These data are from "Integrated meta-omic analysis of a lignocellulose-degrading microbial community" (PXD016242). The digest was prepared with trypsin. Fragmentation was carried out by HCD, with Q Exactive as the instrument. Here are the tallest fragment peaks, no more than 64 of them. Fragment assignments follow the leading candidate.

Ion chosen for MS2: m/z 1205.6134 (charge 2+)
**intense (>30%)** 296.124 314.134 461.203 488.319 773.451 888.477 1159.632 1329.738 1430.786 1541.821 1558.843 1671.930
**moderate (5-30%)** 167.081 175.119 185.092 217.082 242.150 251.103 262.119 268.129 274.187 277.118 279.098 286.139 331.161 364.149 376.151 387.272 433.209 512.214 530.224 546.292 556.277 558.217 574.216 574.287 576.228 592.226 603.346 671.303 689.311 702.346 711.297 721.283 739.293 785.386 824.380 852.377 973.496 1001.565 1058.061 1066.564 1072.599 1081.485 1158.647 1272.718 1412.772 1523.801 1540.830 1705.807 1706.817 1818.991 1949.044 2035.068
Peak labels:
- int. PS-H2O, 167.081
- y1+, 175.119
- int. PS, 185.092
- int. SE, 217.082
- int. IQ, 242.150
- a2+, 251.103
- y2+, 274.187
- int. EF, 277.118
- b2+, 279.098
- int. IDG, 286.139
- int. PSE-H2O, 296.124
- int. PSE, 314.134
- int. SEF, 364.149
- b3+, 376.151
- y3+, 387.272
- int. PSEF, 461.203
- y4+, 488.319
- b5-H2O+, 574.216
- int. PSEFI, 574.287
- b5+, 592.226
- y5+, 603.346
- int. PSEFIQ, 702.346
- a6+, 711.297
- b6-H2O+, 721.283
- b6+, 739.293
- y7+, 773.451
- a7+, 824.380
- b7+, 852.377
- y8+, 888.477
- y9+, 1001.565
- y20-NH3++, 1058.061
- y20++, 1066.564
- y10+, 1072.599
- b9+, 1081.485
- y11+, 1159.632
- y12+, 1272.718
- y13+, 1329.738
- y14-H2O+, 1412.772
- y14+, 1430.786
- y15-H2O+, 1540.830
- y15-NH3+, 1541.821
- y15+, 1558.843
- y16+, 1671.930
- y17+, 1818.991
- y19+, 2035.068
Sequences that fit:
#1 DYPSEFIQTGISAIDGLN(deam)TLVR 0.99
Formula: C107H168N26O37 | Calculated monoisotopic mass: 2409.2064 Da | Matched intensity: 89%